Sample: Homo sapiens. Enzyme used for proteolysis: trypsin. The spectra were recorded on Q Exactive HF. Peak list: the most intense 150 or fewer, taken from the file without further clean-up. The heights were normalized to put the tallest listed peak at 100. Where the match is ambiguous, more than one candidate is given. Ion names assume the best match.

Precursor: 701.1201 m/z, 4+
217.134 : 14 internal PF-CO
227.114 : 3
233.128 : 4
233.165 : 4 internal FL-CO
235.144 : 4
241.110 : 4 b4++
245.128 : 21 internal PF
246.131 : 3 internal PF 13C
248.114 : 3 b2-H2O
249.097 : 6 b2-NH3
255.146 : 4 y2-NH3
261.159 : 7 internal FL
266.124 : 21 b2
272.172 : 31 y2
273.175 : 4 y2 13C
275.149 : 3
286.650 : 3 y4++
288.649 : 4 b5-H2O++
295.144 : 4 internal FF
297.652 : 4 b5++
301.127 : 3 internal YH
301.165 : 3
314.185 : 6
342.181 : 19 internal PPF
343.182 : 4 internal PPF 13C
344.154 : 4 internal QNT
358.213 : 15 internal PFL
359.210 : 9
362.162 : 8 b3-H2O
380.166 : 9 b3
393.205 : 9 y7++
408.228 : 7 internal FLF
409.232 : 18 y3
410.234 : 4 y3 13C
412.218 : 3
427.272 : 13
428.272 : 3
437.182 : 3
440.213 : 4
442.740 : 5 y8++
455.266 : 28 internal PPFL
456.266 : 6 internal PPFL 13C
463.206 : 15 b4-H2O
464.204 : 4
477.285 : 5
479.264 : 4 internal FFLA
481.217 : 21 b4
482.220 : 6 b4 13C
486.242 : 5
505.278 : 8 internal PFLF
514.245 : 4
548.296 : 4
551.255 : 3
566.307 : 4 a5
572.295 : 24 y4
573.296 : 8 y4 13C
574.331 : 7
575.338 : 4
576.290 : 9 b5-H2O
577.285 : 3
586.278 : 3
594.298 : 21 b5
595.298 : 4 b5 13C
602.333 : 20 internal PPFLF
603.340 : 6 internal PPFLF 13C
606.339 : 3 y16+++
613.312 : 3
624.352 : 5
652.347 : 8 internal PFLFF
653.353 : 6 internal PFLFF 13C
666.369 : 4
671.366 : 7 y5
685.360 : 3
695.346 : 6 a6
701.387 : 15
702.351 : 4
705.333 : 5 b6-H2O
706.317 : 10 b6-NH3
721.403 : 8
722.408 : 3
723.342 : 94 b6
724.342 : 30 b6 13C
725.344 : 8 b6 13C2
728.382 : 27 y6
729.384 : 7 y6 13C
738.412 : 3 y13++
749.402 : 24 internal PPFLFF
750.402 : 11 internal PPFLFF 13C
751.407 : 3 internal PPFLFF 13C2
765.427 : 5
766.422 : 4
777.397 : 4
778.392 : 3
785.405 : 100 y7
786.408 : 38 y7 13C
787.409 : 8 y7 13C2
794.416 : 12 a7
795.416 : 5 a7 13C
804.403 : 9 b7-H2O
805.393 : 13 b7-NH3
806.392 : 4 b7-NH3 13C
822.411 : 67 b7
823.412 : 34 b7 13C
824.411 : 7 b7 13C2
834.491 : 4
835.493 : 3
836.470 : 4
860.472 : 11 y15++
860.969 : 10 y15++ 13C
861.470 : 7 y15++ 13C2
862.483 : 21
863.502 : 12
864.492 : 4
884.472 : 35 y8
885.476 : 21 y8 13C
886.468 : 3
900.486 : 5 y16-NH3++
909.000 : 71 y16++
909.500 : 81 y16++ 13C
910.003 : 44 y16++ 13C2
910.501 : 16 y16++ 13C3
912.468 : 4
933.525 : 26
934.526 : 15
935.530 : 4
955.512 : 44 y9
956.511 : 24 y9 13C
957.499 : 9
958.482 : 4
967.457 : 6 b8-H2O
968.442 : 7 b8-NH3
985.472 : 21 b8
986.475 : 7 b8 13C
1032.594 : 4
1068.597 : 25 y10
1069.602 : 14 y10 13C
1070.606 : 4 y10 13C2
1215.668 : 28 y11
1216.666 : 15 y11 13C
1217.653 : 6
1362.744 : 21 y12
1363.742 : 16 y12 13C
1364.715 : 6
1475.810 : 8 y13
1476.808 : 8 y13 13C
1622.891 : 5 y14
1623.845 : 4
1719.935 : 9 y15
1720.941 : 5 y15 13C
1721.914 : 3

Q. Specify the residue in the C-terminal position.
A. Arginine, symbol R.

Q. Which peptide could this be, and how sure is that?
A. HQNTLEVYPPFLFFLAVGGVYHPR (0.99)

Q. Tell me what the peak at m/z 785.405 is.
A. The ion y7 accounts for m/z 785.405: the last 7 residues (GGVYHPR), charge 1+.

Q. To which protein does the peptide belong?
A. Glutathione S-transferase 3, mitochondrial (MGST3, O14880), residues 61 to 84.